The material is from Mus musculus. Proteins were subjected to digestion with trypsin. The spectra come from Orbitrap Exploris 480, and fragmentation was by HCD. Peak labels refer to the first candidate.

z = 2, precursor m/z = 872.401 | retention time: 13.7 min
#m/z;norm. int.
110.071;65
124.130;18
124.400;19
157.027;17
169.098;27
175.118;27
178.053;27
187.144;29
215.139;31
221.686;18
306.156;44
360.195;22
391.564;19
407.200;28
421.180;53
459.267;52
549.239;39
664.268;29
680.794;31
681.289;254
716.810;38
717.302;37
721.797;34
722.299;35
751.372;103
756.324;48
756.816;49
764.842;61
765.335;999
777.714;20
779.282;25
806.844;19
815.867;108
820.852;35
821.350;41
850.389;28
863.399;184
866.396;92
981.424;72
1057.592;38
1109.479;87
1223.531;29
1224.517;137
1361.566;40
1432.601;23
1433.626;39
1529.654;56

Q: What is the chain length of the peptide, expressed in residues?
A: 15 residues.

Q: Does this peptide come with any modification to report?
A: Yes, record deamidation on N8.

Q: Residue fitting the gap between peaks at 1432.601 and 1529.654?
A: The step is 97.053; proline (P) has residue mass 97.053 and matches it.

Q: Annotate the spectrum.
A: 175.118 = y1 +R | 360.195 = y3 +GQ | 459.267 = y4 +V | 751.372 = y6 +YE | 866.396 = y7 +D | 981.424 = y8 +N(deam) | 1109.479 = y9 +Q | 1224.517 = y10 +D | 1361.566 = y11 +H | 681.289 = y11++ | 1432.601 = y12 +A | 716.810 = y12++ | 1529.654 = y13 +P | 765.335 = y13++ | 815.867 = y14++ +T | 215.139 = b2 +IT | 756.324 = y13-H2O++ | 756.816 = y13-NH3++ | 806.844 = y14-H2O++ | 187.144 = a2 | 863.399 = p-H2O++ | 169.098 = PA internal | 306.156 = PAH internal | 407.200 = TPAH internal | 421.180 = PAHD internal | 549.239 = PAHDQ internal | 664.268 = PAHDQN(deam) internal | 110.071 = immonium H

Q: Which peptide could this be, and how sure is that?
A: ITPAHDQN(deam)DYEVGQR
Reliability: very high